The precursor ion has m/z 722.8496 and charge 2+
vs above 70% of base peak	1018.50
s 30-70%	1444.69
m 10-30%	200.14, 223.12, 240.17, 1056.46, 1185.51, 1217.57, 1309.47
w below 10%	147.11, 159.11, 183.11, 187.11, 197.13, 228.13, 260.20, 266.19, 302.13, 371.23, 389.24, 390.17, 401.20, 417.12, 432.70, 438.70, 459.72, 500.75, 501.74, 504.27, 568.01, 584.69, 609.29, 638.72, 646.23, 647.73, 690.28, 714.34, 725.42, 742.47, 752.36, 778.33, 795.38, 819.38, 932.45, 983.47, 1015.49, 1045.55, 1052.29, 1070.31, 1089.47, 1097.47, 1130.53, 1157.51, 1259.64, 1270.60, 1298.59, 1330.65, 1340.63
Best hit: NLSFNITEDELK with a sodium ion in place of a proton (+21.982 Da); the site is not settled, 0.90
Species: Mus musculus
Labelled peaks: 147.11 -> y1; 200.14 -> a2; 228.13 -> b2; 260.20 -> y2; 371.23 -> y3-H2O; 389.24 -> y3; 504.27 -> y4; 609.29 -> y10^2+; 714.34 -> precursor-NH3^2+; 983.47 -> y8; 1056.46 -> b9; 1130.53 -> y9; 1157.51 -> a10; 1185.51 -> b10; 1217.57 -> y10; 1270.60 -> a11; 1298.59 -> b11; 1330.65 -> y11; 1444.69 -> precursor

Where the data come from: Species sampled: Mus musculus. Sample details: material: RNA pull-down eluate from differentiated neuronal cell lysate; extract: desthiobiotinylated RNA affinity purification. Proteins were subjected to digestion with trypsin. Spectrometer: Q Exactive HF. Note that fragments of known charge are reported as if singly charged.